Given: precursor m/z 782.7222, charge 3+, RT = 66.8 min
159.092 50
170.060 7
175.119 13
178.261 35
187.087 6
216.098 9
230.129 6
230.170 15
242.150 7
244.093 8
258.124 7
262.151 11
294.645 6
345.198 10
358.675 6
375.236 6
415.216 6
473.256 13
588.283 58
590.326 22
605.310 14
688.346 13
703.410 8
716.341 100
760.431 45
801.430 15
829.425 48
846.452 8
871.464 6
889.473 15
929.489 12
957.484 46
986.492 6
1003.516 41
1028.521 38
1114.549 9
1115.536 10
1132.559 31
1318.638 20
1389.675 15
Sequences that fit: {"[+229.1629]-DQDQLQAWENEGLSQISR": "99%"}
Mods: a TMT 6/10/11-plex tag on the N-terminus; Elemental formula: C96[13C]4H157N28[15N]O36; Mass error: -0.1 ppm; Share of listed intensity explained: 89%; Protein match: UDP-N-acetylhexosamine pyrophosphorylase (Uap1, A0A9J7G2E2); Residues: 128-145; Precursor neutral mass: 2345.145 Da; Order taken from the database: S14-Q15
Explained peaks:
159.092,immonium W
175.119,y1
216.098,internal SQ
230.129,internal AW-CO
230.170,intact tag
242.150,internal QL
244.093,internal QD
258.124,internal AW
262.151,y2
345.198,b1
375.236,y3
473.256,b2
588.283,b3
590.326,y5
688.346,a4
703.410,y6
716.341,b4
760.431,y7
801.430,a5
829.425,b5
871.464,y8-H2O
889.473,y8
929.489,a6
957.484,b6
986.492,y9-NH3
1003.516,y9
1028.521,b7
1114.549,y10-H2O
1115.536,y10-NH3
1132.559,y10
1318.638,y11
1389.675,y12

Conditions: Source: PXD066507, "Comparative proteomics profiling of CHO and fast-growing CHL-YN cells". Sample origin: Cricetulus griseus. Enzyme used for proteolysis: trypsin. MS2 spectra: HCD, acquired on Orbitrap Fusion Lumos.